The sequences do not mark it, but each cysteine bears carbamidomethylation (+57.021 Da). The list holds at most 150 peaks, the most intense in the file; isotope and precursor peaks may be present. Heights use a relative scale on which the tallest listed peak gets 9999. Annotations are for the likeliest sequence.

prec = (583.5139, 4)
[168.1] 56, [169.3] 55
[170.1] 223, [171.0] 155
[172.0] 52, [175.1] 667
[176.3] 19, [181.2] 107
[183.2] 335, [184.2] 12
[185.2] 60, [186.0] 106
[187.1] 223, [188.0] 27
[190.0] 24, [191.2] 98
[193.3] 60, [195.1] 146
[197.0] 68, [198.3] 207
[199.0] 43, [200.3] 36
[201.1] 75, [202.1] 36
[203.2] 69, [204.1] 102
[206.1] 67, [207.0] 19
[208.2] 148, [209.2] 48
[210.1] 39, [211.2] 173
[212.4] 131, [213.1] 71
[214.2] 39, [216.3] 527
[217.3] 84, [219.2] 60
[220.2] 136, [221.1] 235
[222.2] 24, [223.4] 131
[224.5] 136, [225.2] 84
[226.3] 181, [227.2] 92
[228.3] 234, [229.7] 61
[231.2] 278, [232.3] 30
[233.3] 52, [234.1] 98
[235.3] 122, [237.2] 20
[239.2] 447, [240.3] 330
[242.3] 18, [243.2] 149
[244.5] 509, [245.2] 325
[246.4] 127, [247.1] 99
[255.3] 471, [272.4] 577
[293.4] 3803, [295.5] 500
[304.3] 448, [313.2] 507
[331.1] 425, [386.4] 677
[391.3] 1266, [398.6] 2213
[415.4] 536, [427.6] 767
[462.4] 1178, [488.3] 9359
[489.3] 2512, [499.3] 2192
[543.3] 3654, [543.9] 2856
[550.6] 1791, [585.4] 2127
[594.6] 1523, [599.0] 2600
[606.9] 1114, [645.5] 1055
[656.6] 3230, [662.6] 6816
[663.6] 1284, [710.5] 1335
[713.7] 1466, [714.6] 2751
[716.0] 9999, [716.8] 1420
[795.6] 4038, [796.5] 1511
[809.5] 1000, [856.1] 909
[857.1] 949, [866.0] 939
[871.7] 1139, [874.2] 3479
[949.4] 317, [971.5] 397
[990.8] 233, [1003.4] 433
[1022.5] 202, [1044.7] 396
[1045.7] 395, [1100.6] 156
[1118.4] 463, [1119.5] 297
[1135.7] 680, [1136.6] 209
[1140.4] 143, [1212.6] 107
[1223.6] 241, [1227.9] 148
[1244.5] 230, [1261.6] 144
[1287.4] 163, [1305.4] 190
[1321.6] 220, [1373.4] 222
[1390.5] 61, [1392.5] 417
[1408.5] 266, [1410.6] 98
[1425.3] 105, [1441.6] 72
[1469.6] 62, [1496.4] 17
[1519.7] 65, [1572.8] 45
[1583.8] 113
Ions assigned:
- 716.0: y18+++
- 488.3: y4+
- 662.6: y17+++
- 795.6: y7+
- 293.4: y5++
- 874.2: b14++
- 656.6: y11++
- 599.0: y10++
- 489.3: y4+ isotope
- 398.6: y7++
- 796.5: y7+ isotope
- 713.7: y12++ or b18-H2O+++
- 391.3: y3+
- 462.4: y8++ or b3+
- 871.7: y15++
- 175.1: y1+
- 1118.4: b9-NH3+
- 304.3: y2+
- 1003.4: b8-NH3+
- 1119.5: b9-NH3+ isotope
- 1408.5: b11+
- 1321.6: b10+
Rank 1: WCDKADEDDWSKPLPPSER (99%)
Modifications: only the fixed ones; Elemental formula: C101H147N27O35S; Mass error: -0.4 ppm; Intensity explained: 56%; Bonds covered: 13 of 18; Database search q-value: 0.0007; Taxon: Mus musculus; Residues the ladder does not order: D3-K4, A5-D8, P13-L14

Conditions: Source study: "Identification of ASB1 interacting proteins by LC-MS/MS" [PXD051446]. Species: Mus musculus. The sample: material: testis; treatment: anti-ASB1 immunoprecipitation; extract: immunoprecipitate, in-gel tryptic digest. Enzyme: trypsin. The instrument used was LTQ Orbitrap Velos. Fragments were measured at unit resolution, so match them within 0.5 m/z.